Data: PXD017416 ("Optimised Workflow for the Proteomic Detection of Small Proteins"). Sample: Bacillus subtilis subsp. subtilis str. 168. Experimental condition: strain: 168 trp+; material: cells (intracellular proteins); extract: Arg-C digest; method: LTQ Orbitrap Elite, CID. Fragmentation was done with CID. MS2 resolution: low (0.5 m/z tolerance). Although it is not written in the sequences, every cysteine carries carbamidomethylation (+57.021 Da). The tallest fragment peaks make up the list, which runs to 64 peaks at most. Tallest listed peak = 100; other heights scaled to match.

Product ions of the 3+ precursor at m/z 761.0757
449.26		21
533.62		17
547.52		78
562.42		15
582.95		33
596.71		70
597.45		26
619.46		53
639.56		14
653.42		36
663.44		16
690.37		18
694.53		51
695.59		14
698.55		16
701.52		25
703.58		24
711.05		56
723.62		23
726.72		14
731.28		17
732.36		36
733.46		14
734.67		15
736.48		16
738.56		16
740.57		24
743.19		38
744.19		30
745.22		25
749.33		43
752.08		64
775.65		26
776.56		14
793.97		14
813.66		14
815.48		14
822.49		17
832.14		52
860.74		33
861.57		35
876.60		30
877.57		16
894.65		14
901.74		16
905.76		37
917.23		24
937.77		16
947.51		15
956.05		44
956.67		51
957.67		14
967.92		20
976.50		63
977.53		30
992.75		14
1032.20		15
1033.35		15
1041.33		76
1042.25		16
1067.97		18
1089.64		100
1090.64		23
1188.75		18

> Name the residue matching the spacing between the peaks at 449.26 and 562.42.
The separation is 113.16, consistent with leucine or isoleucine (L/I) at residue mass 113.08.

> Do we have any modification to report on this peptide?
No reportable modification.

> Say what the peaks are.
449.26 (y4) | 547.52 (b11^2+) | 562.42 (y5) | 596.71 (b12^2+) | 619.46 (y6) | 653.42 (b13^2+) | 663.44 (y12^2+) | 694.53 (y20^3+) | 711.05 (b14^2+) | 732.36 (y7) | 733.46 (y7 M+1) | 738.56 (b8-18) | 775.65 (b15^2+) | 832.14 (b16^2+) | 860.74 (b17^2+) | 861.57 (y8) | 905.76 (y17^2+) | 917.23 (b18^2+) | 956.05 (y18^2+) | 967.92 (b19^2+) | 976.50 (y9) | 977.53 (y9 M+1) | 1041.33 (y20^2+) | 1089.64 (y10) | 1090.64 (y10 M+1) | 1188.75 (y11)

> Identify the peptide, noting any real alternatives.
1) SLGLTGKVAEHVLDEIGITSNK 0.99

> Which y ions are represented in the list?
y4, y5, y6, y7, y8, y9, y10, y11, y12, y17, y18 and y20.

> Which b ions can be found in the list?
b11, b12, b13, b14, b15, b16, b17, b18 and b19.

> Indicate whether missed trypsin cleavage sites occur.
Cleavage did not occur after K7; the total is 1.